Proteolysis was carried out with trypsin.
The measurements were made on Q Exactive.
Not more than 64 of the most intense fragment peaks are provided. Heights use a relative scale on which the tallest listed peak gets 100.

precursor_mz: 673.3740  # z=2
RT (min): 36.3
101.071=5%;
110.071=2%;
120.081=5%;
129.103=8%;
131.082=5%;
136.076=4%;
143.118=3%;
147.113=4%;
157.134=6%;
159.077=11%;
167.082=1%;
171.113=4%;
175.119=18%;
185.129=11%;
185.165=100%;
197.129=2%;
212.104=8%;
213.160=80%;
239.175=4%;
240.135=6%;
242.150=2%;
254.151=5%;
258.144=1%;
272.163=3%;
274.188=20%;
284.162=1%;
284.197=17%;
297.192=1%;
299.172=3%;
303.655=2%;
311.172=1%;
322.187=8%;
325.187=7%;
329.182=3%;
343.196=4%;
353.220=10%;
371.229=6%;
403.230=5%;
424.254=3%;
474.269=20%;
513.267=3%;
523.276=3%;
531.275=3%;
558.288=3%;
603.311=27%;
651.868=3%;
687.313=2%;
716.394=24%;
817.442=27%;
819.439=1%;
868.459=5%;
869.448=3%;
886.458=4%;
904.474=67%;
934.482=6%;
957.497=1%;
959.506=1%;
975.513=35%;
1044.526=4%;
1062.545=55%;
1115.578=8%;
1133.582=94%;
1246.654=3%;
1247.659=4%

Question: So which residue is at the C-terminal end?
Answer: That is arginine (R).

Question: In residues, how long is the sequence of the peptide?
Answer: 13 residues.

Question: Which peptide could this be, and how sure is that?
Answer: VLASASTLEAEVR (0.99)

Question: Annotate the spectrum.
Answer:
* 131.082 = internal AS-CO
* 157.134 = internal LA-CO
* 159.077 = internal AS
* 175.119 = y1
* 185.129 = internal LA
* 185.165 = a2
* 213.160 = b2
* 254.151 = internal LAS-H2O
* 272.163 = internal LAS
* 274.188 = y2
* 284.197 = b3
* 343.196 = internal LASA
* 353.220 = b4-H2O
* 371.229 = b4
* 403.230 = y3
* 424.254 = b5-H2O
* 474.269 = y4
* 558.288 = y11-H2O++
* 603.311 = y5
* 716.394 = y6
* 817.442 = y7
* 886.458 = y8-H2O
* 904.474 = y8
* 957.497 = y9-H2O
* 975.513 = y9
* 1044.526 = y10-H2O
* 1062.545 = y10
* 1115.578 = y11-H2O
* 1133.582 = y11
* 1246.654 = y12
* 1247.659 = y12 isotope